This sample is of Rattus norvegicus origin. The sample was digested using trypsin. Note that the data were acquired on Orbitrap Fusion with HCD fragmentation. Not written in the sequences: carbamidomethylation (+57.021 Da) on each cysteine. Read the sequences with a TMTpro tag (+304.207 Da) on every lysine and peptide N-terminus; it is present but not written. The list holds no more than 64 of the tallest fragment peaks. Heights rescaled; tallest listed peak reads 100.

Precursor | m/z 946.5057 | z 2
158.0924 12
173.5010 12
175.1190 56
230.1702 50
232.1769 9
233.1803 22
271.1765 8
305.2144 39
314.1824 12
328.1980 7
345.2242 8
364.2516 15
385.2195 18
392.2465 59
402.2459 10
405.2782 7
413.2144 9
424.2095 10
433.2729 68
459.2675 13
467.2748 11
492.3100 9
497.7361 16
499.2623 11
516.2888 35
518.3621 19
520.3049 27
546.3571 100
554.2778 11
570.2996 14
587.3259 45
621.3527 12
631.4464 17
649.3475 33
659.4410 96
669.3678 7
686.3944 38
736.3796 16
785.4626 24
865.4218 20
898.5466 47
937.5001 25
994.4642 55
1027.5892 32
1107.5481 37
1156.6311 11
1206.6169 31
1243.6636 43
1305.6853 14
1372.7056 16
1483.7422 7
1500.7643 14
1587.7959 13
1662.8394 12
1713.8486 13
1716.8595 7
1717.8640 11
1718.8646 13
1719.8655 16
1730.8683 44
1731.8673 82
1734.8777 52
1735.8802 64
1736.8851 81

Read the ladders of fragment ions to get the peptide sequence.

Precursor m/z 946.5057, charge 2+, neutral mass 1890.997 Da.

The y series is read from the C-terminus and starts from water plus a proton (19.018):
y1 175.1190: +156.1012 = R
y3 345.2242: +170.1052 = a gap that may be A + V, or G + L/I (this step gives no order)
y4 402.2459: +57.0217 = G
y5 459.2675: +57.0216 = G
y6 516.2888: +57.0213 = G
y7 587.3259: +71.0371 = A
y8 686.3944: +99.0685 = V
y9 785.4626: +99.0682 = V
y10 898.5466: +113.0840 = L/I
y11 1027.5892: +129.0426 = E
y12 1156.6311: +129.0419 = E
y13 1243.6636: +87.0325 = S
y14 1372.7056: +129.0420 = E
y15 1500.7643: +128.0587 = Q
The whole peptide (MH+) lies 391.24 above the last y ion, matching S with the terminal +304.21

b series from the N-terminal end, starting value H+ (1.007):
b1 392.2465: +391.2392 = S with the terminal +304.21
b2 520.3049: +128.0584 = Q
b3 649.3475: +129.0426 = E
b4 736.3796: +87.0321 = S
b5 865.4218: +129.0422 = E
b6 994.4642: +129.0424 = E
b7 1107.5481: +113.0839 = L/I
b8 1206.6169: +99.0688 = V
b9 1305.6853: +99.0684 = V

These steps get as far as SQESEELVVAGGG{170.1052}R, leaving the gaps open. Leu and Ile weigh the same, so both are written L.

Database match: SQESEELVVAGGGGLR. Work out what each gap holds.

GL accounts for the 170.1052 gap (calc. 170.106).
The peptide's calculated mass is 1890.997 Da.

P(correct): 99%
Peak annotations:
158.0924  y1-17
175.1190  y1
271.1765  y2-17
305.2144  tag ion
328.1980  y3-17
345.2242  y3
364.2516  a1
385.2195  y4-17
392.2465  b1
402.2459  y4
459.2675  y5
492.3100  a2
499.2623  y6-17
516.2888  y6
520.3049  b2
570.2996  y7-17
587.3259  y7
621.3527  a3
649.3475  b3
669.3678  y8-17
686.3944  y8
736.3796  b4
785.4626  y9
865.4218  b5
898.5466  y10
937.5001  prec-18^2+
994.4642  b6
1027.5892  y11
1107.5481  b7
1156.6311  y12
1206.6169  b8
1243.6636  y13
1305.6853  b9
1372.7056  y14
1483.7422  y15-17
1500.7643  y15
1587.7959  b14-17